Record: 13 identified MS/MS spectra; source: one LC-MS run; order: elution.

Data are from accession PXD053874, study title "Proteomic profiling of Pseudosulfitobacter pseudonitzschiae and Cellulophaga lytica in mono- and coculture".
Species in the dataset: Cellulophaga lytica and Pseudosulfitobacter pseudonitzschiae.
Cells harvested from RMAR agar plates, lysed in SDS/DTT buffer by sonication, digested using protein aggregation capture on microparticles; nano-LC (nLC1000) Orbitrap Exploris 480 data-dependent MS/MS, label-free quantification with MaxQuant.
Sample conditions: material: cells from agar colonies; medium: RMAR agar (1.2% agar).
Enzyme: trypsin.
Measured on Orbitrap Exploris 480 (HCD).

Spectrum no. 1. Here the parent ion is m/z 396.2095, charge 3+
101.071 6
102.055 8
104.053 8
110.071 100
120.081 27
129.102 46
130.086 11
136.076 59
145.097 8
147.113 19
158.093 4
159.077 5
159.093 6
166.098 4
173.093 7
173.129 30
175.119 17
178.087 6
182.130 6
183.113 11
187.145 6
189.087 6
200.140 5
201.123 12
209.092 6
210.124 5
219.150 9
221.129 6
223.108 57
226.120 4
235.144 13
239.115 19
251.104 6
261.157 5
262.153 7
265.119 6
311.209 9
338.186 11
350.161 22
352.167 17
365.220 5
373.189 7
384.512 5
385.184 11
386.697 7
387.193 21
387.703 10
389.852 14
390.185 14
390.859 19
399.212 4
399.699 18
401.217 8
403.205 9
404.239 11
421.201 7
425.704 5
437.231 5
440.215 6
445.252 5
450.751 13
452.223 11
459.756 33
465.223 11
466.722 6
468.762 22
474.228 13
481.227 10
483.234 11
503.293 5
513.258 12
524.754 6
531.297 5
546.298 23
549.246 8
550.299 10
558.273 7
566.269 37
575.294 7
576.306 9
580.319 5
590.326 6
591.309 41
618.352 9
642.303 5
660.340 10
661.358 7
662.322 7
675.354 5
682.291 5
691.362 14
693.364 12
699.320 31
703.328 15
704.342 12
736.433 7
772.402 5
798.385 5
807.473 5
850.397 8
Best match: SYEADKKFAK, probability 0.99
Molecular formula: C54H83N13O17
Backbone bonds with an ion: 7 of 9
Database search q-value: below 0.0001
Observed mass: 1185.607 Da
Assigned peaks:
102.06 E immonium
120.08 F immonium
129.10 y1-H2O
130.09 y1-NH3
136.08 Y immonium
147.11 y1
183.11 y3++
200.14 y2-H2O
201.12 y2-NH3
223.11 a2
251.10 b2
311.21 y5++
365.22 y3
404.24 y7++
459.76 y8-H2O++
468.76 y8++
550.30 y9++
736.43 y6
807.47 y7

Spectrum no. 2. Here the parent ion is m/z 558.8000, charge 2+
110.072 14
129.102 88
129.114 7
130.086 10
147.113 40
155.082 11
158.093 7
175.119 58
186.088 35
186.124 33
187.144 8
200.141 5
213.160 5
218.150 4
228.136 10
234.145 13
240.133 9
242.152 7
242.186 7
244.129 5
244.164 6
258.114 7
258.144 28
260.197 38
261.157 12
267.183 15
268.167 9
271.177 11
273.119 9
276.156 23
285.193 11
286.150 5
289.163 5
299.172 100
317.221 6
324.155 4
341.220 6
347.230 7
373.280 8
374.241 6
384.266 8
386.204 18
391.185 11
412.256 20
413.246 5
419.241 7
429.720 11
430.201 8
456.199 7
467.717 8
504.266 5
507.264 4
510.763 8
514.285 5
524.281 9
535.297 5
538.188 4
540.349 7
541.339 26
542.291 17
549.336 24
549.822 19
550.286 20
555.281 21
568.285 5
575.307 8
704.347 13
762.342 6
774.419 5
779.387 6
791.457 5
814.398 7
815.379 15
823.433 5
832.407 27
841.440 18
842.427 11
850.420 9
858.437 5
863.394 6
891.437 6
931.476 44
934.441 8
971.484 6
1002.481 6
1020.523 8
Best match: GKVQEAIDEK, probability 0.99
Molecular formula: C47H81N13O18
Backbone bonds with an ion: 8 of 9
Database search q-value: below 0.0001
Observed mass: 1115.585 Da
Assigned peaks:
129.10 y1-H2O
130.09 y1-NH3
147.11 y1
186.12 b2
258.14 y2-H2O
267.18 b3-H2O
268.17 b3-NH3
276.16 y2
285.19 b3
391.19 y3
413.25 b4
504.27 y4
524.28 b5-H2O
542.29 b5
550.29 p-NH3++
575.31 y5
704.35 y6
814.40 y7-H2O
815.38 y7-NH3
823.43 b8-H2O
832.41 y7
841.44 b8
931.48 y8

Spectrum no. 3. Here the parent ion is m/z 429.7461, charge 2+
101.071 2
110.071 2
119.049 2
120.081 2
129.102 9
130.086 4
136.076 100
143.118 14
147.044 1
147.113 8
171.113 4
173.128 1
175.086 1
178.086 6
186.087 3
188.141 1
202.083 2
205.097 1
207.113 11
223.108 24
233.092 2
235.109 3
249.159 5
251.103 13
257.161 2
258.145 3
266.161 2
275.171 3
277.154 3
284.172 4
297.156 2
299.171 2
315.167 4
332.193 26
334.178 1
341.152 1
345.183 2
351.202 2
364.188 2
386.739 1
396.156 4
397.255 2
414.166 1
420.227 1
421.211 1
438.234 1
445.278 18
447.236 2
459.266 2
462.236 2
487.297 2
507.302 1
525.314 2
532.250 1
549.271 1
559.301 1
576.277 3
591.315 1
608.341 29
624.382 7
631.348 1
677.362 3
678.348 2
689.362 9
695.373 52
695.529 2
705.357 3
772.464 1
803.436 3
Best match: SFVQLHK, probability 0.90
Molecular formula: C40H63N11O10
Backbone bonds with an ion: 5 of 6
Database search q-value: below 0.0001
Observed mass: 857.478 Da
Assigned peaks:
101.07 Q immonium
110.07 H immonium
120.08 F immonium
129.10 y1-H2O
130.09 y1-NH3
147.11 y1
207.11 a2
235.11 b2
266.16 y2-H2O
284.17 y2
334.18 b3
397.26 y3
462.24 b4
507.30 y4-H2O
525.31 y4
624.38 y5
Probable second peptide in the scan: YSYIGQK (2+), giving b2 251.10, y2 275.17, y3 332.19, b3 414.17, y4 445.28, y5 608.34, y6 695.37

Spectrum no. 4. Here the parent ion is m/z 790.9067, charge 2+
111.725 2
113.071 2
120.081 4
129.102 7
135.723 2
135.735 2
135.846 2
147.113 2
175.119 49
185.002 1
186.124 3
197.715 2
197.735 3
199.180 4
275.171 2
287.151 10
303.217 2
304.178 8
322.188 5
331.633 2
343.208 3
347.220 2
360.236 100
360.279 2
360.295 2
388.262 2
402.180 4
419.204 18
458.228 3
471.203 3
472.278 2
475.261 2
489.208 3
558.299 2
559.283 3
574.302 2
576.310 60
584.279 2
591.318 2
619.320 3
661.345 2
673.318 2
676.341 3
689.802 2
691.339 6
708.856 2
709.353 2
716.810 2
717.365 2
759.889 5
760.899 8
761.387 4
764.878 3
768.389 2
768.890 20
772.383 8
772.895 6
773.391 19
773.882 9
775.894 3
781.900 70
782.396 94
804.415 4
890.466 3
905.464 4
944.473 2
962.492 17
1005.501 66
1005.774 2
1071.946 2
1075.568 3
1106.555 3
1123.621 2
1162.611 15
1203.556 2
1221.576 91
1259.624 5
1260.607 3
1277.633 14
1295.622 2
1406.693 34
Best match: FRDSIGTIDTDGKR, probability 0.99
Molecular formula: C66H109N21O24
Backbone bonds with an ion: 13 of 13
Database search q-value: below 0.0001
Observed mass: 1579.799 Da
Assigned peaks:
120.08 F immonium
175.12 y1
186.12 int. GK
287.15 b2-NH3
303.22 y2
304.18 b2
343.21 y3-NH3
360.24 y3
402.18 b3-NH3
419.20 b3
475.26 y4
489.21 b4-NH3
558.30 y5-H2O
559.28 y5-NH3
576.31 y5
619.32 b5
673.32 y6-H2O
676.34 b6
691.34 y6
708.86 y13-NH3++
709.35 y13-NH3++ isotope
717.37 y13++
781.90 p-H2O++
782.40 p-NH3++
804.42 y7
890.47 b8
905.46 y8
944.47 y9-H2O
962.49 y9
1005.50 b9
1075.57 y10
1106.56 b10
1162.61 y11
1203.56 b11-H2O
1221.58 b11
1259.62 y12-H2O
1277.63 y12
1406.69 b13

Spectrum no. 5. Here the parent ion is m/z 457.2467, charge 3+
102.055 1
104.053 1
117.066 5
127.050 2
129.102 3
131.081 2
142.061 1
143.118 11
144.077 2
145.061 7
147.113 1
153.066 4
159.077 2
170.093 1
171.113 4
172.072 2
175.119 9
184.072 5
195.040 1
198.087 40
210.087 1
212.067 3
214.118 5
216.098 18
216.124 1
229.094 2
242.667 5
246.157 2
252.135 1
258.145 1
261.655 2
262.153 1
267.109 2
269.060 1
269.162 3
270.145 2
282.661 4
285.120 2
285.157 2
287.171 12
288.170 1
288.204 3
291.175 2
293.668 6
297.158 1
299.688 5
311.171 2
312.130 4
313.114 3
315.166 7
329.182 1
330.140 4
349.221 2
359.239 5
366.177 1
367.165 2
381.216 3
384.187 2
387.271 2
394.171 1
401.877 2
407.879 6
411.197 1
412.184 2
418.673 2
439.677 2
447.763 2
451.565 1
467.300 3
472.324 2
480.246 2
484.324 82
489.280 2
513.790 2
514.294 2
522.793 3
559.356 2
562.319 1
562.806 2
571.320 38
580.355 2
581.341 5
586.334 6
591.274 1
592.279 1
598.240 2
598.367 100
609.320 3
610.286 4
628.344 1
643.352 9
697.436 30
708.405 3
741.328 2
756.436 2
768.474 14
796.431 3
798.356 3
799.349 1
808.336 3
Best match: NNPERAESILAR, probability 0.90
Molecular formula: C56H96N20O20
Backbone bonds with an ion: 8 of 11
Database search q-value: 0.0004
Observed mass: 1368.718 Da
Assigned peaks:
102.06 E immonium
175.12 y1
212.07 b2-NH3
229.09 b2
246.16 y2
359.24 y3
381.22 y10+++
451.57 p-NH3+++
472.32 y4
513.79 y9-H2O++
514.29 y9-H2O++ isotope
522.79 y9++
559.36 y5
562.32 y10-H2O++
562.81 y10-NH3++
571.32 y10++
628.34 y11++
Probable second peptide in the scan: GSAVNPVLR (2+), giving b2 145.06, b3 216.10, y2 288.20, b4 315.17, y3 387.27, y4 484.32, y5 598.37, y6 697.44, y7 768.47

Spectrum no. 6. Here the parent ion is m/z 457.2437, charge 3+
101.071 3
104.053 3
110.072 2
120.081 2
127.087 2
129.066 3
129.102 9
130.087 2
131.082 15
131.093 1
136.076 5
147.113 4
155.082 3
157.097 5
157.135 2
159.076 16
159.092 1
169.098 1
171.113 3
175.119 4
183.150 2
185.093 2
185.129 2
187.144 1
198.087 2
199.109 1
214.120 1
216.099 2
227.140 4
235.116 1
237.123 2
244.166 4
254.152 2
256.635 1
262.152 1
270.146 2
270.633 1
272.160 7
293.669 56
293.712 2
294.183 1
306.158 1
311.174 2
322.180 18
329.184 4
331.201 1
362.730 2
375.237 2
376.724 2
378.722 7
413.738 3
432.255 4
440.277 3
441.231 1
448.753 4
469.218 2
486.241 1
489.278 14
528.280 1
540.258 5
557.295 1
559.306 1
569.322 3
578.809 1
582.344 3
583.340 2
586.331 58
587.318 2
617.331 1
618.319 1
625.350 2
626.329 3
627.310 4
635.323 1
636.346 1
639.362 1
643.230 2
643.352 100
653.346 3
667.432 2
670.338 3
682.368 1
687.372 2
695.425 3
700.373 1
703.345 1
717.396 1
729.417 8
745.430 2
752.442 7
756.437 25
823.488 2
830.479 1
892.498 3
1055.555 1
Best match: VNTYFKENNIK, probability 0.90
Molecular formula: C62H96N16O19
Backbone bonds with an ion: 6 of 10
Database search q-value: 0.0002
Observed mass: 1368.709 Da
Assigned peaks:
120.08 F immonium
129.10 y1-H2O
130.09 y1-NH3
136.08 Y immonium
147.11 y1
214.12 b2
528.28 y8++
578.81 y9++
617.33 y5
627.31 y10-NH3++
745.43 y6
892.50 y7
1055.56 y8

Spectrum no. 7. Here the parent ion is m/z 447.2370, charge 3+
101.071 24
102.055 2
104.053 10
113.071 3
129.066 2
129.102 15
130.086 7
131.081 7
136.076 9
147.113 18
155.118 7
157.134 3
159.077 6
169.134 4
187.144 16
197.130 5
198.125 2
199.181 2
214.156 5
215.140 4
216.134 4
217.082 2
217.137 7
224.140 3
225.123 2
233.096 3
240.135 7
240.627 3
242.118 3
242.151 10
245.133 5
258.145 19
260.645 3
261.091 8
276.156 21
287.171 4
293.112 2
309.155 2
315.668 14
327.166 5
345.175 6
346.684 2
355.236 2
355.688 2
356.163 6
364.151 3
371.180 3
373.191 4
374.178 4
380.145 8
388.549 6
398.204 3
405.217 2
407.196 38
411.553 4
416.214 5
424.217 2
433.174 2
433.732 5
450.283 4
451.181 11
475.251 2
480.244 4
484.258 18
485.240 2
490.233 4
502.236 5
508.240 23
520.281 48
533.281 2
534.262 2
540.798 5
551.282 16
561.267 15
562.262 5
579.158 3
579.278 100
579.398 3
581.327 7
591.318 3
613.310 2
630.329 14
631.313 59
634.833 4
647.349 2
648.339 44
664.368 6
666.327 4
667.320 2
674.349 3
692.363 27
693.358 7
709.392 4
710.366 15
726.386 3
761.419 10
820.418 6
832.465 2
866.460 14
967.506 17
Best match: KSEYAIQLMEK, probability 0.99
Molecular formula: C59H98N14O19S
Backbone bonds with an ion: 9 of 10
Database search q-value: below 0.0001
Observed mass: 1338.689 Da
Assigned peaks:
101.07 Q immonium
102.06 E immonium
104.05 M immonium
129.10 y1-H2O
130.09 y1-NH3
136.08 Y immonium
147.11 y1
198.13 b2-H2O
214.16 int. IQ-CO
216.13 b2
217.08 int. SE
217.14 int. LM-CO
233.10 int. ME-CO
242.15 int. IQ
245.13 int. LM
258.15 y2-H2O
260.65 y4++
261.09 int. ME
276.16 y2
293.11 int. EY
315.67 y5-H2O++
327.17 b3-H2O
345.18 b3
346.68 b6++
355.24 int. IQL
356.16 int. LME-H2O
364.15 int. EYA
373.19 int. QLM
374.18 int. LME
380.15 int. SEY
407.20 y3
451.18 int. SEYA
480.24 a4
490.23 b4-H2O
502.24 int. QLME
508.24 b4
520.28 y4
551.28 a5
561.27 b5-H2O
579.28 b5
630.33 y5-H2O
631.31 y5-NH3
648.34 y5
664.37 a6
674.35 b6-H2O
692.36 b6
761.42 y6
820.42 b7
832.47 y7

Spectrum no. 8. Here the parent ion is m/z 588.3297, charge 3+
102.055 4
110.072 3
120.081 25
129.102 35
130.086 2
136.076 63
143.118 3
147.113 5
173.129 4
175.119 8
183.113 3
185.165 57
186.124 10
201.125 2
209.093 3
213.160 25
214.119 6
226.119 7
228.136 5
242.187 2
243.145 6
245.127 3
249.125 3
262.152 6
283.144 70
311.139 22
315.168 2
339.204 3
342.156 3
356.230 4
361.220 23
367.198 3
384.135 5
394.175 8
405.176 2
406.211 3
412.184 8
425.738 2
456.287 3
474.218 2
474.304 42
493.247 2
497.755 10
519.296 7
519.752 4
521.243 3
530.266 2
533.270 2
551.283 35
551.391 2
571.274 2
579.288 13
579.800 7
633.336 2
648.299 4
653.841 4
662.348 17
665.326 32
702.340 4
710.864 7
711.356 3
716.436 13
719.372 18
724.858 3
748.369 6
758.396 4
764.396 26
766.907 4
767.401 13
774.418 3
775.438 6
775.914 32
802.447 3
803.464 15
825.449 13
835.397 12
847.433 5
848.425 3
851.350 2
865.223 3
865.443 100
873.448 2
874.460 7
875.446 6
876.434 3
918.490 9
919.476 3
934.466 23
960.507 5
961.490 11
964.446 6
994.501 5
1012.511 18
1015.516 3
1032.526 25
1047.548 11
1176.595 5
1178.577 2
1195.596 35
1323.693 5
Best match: IVLNKYNDSEIIVSR, probability 0.99
Molecular formula: C78H131N21O25
Backbone bonds with an ion: 14 of 14
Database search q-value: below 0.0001
Observed mass: 1761.967 Da
Assigned peaks:
102.06 E immonium
136.08 Y immonium
175.12 y1
185.17 a2
213.16 b2
228.14 int. LN
243.15 int. NK
245.13 y2-NH3
262.15 y2
356.23 int. LNK
361.22 y3
406.21 int. NKY
474.30 y4
519.30 int. LNKY
579.80 b10-H2O++
653.84 y11-NH3++
662.35 y11++
710.86 y12-NH3++
716.44 y6
719.37 y12++
766.91 y13-H2O++
767.40 y13-NH3++
775.91 y13++
803.46 y7
825.45 y14++
918.49 y8
1015.52 y9-NH3
1032.53 y9
1047.55 b9
1176.60 b10
1178.58 y10-NH3
1195.60 y10
1323.69 y11

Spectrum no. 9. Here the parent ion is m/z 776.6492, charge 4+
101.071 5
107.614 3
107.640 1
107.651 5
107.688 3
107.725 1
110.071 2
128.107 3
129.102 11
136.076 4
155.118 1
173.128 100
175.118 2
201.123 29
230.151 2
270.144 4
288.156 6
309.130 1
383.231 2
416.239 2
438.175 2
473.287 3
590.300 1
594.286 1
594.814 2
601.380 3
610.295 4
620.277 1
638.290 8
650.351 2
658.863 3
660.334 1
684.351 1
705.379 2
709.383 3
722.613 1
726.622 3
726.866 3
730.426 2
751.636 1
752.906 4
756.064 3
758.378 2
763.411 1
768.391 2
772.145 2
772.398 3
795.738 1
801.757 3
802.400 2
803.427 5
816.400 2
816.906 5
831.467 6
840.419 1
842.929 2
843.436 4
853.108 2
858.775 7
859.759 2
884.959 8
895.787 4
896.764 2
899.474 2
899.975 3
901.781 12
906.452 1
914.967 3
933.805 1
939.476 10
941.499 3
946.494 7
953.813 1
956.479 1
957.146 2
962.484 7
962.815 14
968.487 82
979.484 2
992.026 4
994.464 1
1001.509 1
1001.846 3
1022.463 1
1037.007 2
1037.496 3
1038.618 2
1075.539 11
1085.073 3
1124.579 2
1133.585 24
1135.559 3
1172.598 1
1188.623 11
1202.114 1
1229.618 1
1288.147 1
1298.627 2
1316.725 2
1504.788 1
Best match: TVSLEGNHPWTIYTSTKLEDTEKNLAR, probability 0.99
Molecular formula: C136H215N37O46
Backbone bonds with an ion: 23 of 26
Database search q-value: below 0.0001
Observed mass: 3102.568 Da
Assigned peaks:
110.07 H immonium
136.08 Y immonium
173.13 a2
175.12 y1
201.12 b2
230.15 int. TK
270.14 b3-H2O
288.16 b3
309.13 int. GNH
383.23 b4-H2O
416.24 y7++
438.18 int. EGNH
473.29 y4
590.30 y15+++
594.81 y10++
601.38 y5
650.35 y11-NH3++
658.86 y11++
709.38 y12++
726.62 y25++++
726.87 y25++++ isotope
730.43 y6
752.91 y13++
756.06 y19+++
758.38 b20+++
772.15 p-H2O++++
772.40 p-NH3++++
801.76 y20+++
803.43 y14++
831.47 y7
858.78 y22+++
884.96 y15++
901.78 y23+++
939.48 y24+++
941.50 y16++
946.49 y8
968.49 y25+++
992.03 y17++
1001.51 y26+++
1001.85 y26+++ isotope
1075.54 y9
1085.07 y18++
1124.58 y19-H2O++
1133.59 y19++
1188.62 y10
1202.11 y20++
1316.73 y11
1504.79 y13

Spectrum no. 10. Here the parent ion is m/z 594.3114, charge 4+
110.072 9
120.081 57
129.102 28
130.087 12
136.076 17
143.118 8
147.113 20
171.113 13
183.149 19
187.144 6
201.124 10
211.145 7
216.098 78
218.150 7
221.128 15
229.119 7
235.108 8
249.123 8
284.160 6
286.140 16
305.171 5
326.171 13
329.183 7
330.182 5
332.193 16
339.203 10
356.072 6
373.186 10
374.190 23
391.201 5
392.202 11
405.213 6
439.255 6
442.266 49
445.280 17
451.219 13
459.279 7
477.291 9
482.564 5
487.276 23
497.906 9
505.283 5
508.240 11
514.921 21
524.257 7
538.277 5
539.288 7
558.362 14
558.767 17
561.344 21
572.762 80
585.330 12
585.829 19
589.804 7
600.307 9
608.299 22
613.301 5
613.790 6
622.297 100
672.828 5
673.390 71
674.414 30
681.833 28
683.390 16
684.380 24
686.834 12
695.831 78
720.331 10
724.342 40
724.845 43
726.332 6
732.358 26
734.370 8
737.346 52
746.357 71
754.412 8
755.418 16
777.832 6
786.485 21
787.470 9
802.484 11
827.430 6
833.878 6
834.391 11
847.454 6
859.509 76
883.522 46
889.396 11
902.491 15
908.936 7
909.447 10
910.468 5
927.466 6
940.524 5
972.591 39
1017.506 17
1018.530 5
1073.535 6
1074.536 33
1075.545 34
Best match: ERMNVRDNEVFTPIDLINAK, probability 0.99
Molecular formula: C102H168N30O33S
Backbone bonds with an ion: 12 of 19
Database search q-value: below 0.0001
Observed mass: 2373.216 Da
Assigned peaks:
120.08 F immonium
129.10 y1-H2O
130.09 y1-NH3
147.11 y1
183.15 int. PI-CO
201.12 y2-NH3
211.15 int. PI
218.15 y2
221.13 int. FT-CO
229.12 int. EV
249.12 int. FT
326.17 int. PID
332.19 y3
439.26 int. PIDL
442.27 y8++
445.28 y4
451.22 b7++
497.91 b12+++
508.24 b8++
558.36 y5
572.76 b9++
589.80 p-H2O++++
613.79 b10-NH3++
622.30 b10++
673.39 y6
695.83 b11++
737.35 b12-H2O++
746.36 b12++
883.52 y8
908.94 b15++

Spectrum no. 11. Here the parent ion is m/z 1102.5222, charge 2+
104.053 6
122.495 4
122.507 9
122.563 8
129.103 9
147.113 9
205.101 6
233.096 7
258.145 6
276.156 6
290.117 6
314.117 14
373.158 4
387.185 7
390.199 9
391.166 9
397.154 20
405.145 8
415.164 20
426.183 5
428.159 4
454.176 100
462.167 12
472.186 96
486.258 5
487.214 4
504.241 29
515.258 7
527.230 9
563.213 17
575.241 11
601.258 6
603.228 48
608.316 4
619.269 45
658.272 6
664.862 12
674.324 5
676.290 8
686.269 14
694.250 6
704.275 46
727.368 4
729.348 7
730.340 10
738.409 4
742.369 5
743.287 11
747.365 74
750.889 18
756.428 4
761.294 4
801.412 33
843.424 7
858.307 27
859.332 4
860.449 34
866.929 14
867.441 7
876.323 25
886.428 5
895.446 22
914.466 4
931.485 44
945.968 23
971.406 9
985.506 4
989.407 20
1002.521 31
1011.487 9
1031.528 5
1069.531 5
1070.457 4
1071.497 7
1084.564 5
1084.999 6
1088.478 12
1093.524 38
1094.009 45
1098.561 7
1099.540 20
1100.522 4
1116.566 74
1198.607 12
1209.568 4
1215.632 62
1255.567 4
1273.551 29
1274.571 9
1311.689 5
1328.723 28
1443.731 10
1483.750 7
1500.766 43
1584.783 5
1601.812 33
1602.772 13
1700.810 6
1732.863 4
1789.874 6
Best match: (-17.03)-QAMTGMTGDIVNAAIKDNNEK, probability 0.99
Molecular formula: C90H150N26O34S2
Backbone bonds with an ion: 19 of 20
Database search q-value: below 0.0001
Observed mass: 2203.030 Da
Assigned peaks:
104.05 M immonium
129.10 y1-H2O
147.11 y1
205.10 int. MT-CO
233.10 int. MT
258.15 y2-H2O
276.16 y2
290.12 int. MTG
314.12 b3
387.19 int. TGDI
390.20 y3
391.17 int. TGMT
397.15 b4-H2O
405.15 int. MTGD
415.16 b4
454.18 b5-H2O
472.19 b5
487.21 y4-NH3
504.24 y4
601.26 y5-H2O
603.23 b6
608.32 y11++
619.27 y5
664.86 y12++
686.27 b7-H2O
704.28 b7
729.35 y6-H2O
730.34 y6-NH3
742.37 y14-NH3++
743.29 b8-H2O
747.37 y6
750.89 y14++
761.29 b8
801.41 y15++
843.42 y7-NH3
858.31 b9-H2O
860.45 y7
866.93 y16++
876.32 b9
886.43 y17-H2O++
895.45 y17++
914.47 y8-NH3
931.49 y8
945.97 y18++
971.41 b10-H2O
985.51 y9-NH3
989.41 b10
1002.52 y9
1011.49 y19++
1070.46 b11-H2O
1088.48 b11
1093.52 p-H2O++
1094.01 p-NH3++
1098.56 y10-H2O
1099.54 y10-NH3
1116.57 y10
1198.61 y11-NH3
1215.63 y11
1273.55 b13
1311.69 y12-NH3
1328.72 y12
1443.73 y13
1483.75 y14-NH3
1500.77 y14
1584.78 y15-NH3
1601.81 y15
1700.81 b17
1732.86 y16
1789.87 y17

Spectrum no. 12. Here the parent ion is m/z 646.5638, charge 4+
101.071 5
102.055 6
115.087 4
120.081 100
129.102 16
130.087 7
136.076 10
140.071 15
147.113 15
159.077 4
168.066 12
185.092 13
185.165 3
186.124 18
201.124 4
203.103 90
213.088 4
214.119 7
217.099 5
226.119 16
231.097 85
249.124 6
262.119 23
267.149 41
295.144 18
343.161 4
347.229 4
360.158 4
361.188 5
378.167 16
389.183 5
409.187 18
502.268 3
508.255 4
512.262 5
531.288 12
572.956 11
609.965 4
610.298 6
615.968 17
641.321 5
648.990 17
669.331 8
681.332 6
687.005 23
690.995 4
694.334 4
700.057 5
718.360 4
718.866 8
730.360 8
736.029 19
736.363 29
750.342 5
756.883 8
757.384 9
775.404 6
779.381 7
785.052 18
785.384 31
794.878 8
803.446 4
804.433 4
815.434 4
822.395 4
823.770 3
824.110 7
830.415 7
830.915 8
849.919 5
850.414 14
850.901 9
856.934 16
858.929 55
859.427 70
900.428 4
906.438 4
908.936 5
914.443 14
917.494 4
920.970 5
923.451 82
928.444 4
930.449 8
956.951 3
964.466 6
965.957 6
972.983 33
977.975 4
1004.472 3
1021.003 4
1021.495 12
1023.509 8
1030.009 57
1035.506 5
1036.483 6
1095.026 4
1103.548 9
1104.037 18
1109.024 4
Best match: TEFFNVEGFGRFEGYANRDSLK, probability 0.99
Molecular formula: C117H167N31O36
Backbone bonds with an ion: 12 of 21
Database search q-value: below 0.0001
Observed mass: 2582.226 Da
Assigned peaks:
102.06 E immonium
120.08 F immonium
129.10 y1-H2O
130.09 y1-NH3
136.08 Y immonium
147.11 y1
186.12 int. NV-CO
201.12 int. SL
203.10 a2
213.09 b2-H2O
214.12 int. NV
231.10 b2
262.12 int. FN
267.15 int. FF-CO
295.14 int. FF
343.16 int. NVE
347.23 y3
360.16 b3-H2O
361.19 int. FNV
378.17 b3
409.19 int. FFN
508.26 int. FFNV
512.26 y9++
572.96 y15+++
615.97 y16+++
641.32 y11-H2O++
648.99 y17+++
687.01 y18+++
736.03 y19+++
736.36 y19+++ isotope
756.88 y13++
757.38 y13++ isotope
785.05 y20+++
785.38 y20+++ isotope
803.45 y7
830.42 y14++
830.92 y14++ isotope
849.92 y15-H2O++
850.41 y15-NH3++
858.93 y15++
859.43 y15++ isotope
914.44 y16-H2O++
923.45 y16++
964.47 y17-NH3++
972.98 y17++
1021.00 y18-H2O++
1021.50 y18-NH3++
1030.01 y18++
1095.03 y19-NH3++
1103.55 y19++

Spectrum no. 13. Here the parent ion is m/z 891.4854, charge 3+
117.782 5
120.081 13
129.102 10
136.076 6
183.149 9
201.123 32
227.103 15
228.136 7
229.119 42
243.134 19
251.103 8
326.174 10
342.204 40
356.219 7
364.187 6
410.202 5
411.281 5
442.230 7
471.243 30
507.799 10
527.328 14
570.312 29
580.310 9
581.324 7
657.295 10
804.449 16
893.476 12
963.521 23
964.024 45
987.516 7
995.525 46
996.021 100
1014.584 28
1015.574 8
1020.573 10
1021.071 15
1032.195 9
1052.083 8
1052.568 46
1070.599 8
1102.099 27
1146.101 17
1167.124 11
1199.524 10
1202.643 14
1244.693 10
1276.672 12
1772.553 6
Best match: DLLEVLPEVEQYTIDKLM(+15.99)PAIAR, probability 0.90
Molecular formula: C120H198N28O38S
Backbone bonds with an ion: 7 of 22
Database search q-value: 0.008
Observed mass: 2671.434 Da
Assigned peaks:
136.08 Y immonium
201.12 a2
229.12 b2
342.20 b3
356.22 int. LLE
471.24 b4
527.33 y5
570.31 b5
963.52 y17-CH4SO++
964.02 y17-CH4SO++ isotope
995.53 y17++
996.02 y17++ isotope
1244.69 y11